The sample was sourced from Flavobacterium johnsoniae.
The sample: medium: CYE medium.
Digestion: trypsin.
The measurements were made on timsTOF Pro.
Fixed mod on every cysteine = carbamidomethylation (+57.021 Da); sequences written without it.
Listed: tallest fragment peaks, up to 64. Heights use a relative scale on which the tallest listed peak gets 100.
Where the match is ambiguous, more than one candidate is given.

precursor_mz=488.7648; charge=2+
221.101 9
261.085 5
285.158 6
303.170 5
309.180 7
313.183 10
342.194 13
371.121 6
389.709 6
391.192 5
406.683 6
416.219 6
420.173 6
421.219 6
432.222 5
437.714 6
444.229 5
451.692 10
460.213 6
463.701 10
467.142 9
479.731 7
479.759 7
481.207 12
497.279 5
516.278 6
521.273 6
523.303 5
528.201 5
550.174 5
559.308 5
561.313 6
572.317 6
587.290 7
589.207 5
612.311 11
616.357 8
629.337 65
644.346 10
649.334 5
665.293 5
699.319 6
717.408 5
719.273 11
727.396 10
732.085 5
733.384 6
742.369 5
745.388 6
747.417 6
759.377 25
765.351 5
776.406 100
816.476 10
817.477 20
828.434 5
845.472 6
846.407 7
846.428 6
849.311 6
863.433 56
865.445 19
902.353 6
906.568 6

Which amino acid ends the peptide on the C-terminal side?
The residue is asparagine (N).

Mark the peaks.
y4 416.22, y5 572.32, y6 629.34, y7 776.41, y8 863.43, y8(2+) 432.22, b5 561.31, b7 745.39, y6-NH3 612.31, y7-NH3 759.38, y8-NH3 846.41, b7-H2O 727.40, a7 717.41, precursor-H2O(2+) 479.76

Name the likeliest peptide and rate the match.
LSFGRPSVN (firm, 99%)

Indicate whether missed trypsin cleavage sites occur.
It has none.

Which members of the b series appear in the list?
b5 and b7.

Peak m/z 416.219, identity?
The identity of the m/z 416.219 peak is y4: the last 4 residues (PSVN), charge 1+.

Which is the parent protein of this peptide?
Putative NADPH-quinone reductase (Modulator of drug activity B) (SAMN05444388_1021, A0A1M5IAZ4), residues 138 to 146.